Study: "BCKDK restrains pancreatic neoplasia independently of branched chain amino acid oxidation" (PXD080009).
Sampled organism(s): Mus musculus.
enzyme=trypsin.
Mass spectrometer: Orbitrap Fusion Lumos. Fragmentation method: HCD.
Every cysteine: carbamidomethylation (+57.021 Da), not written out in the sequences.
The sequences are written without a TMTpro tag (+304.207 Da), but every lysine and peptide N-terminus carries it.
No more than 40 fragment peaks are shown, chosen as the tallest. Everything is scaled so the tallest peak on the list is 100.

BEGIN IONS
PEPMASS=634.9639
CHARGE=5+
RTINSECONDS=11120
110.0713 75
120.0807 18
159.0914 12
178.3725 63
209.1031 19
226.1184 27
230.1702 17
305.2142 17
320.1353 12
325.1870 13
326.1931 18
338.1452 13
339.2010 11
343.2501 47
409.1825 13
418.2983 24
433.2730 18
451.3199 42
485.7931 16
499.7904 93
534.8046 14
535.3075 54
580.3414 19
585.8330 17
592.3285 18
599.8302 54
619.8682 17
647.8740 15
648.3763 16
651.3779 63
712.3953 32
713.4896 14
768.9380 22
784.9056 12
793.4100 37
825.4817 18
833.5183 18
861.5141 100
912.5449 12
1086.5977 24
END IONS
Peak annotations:
647.87 y9++
712.40 y10++ +E
768.94 y11++ +L
825.48 y12++ +L
418.30 b1+ +I
713.49 b4+ +IS[-18.0106]I
1086.60 b7+ +EED
120.08 imm F
305.21 tag ion
648.38 y9++ 13C
Putative IDs:
1) IIS[-18.0106]IEEDPLPQLLEGGFEKPLSR	outside chance